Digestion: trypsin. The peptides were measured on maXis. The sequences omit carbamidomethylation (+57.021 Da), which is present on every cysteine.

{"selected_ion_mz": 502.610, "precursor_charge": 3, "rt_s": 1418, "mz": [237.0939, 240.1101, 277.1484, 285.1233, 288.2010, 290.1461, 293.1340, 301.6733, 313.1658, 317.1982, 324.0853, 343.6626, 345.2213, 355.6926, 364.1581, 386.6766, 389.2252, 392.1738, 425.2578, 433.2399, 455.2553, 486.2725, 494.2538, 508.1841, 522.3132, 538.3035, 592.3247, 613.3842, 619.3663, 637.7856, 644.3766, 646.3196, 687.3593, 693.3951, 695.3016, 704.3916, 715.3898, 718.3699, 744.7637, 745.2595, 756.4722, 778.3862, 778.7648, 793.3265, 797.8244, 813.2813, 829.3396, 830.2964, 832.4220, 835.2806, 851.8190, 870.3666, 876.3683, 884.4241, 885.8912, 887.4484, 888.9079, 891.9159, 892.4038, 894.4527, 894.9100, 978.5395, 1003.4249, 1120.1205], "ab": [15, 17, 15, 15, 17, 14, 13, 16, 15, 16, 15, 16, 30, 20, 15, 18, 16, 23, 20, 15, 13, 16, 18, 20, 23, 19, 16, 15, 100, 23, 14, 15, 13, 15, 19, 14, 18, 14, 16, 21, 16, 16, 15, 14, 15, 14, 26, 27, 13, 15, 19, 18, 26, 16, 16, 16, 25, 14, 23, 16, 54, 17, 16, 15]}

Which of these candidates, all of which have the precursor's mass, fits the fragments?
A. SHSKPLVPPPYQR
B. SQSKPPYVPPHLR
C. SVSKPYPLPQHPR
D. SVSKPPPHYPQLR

Select B (SQSKPPYVPPHLR). Series b and y, matched ions: 0 for A, 8 for B, 0 for C and 2 for D.

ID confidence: 0.99
What each peak is: 619.3663: y5, 522.3132: y4, 425.2578: y3, 538.3035: y9++, 288.2010: y2, 978.5395: y8, 301.6733: y5-NH3++, 887.4484: b8, 313.1658: b6++, 285.1233: b3-H2O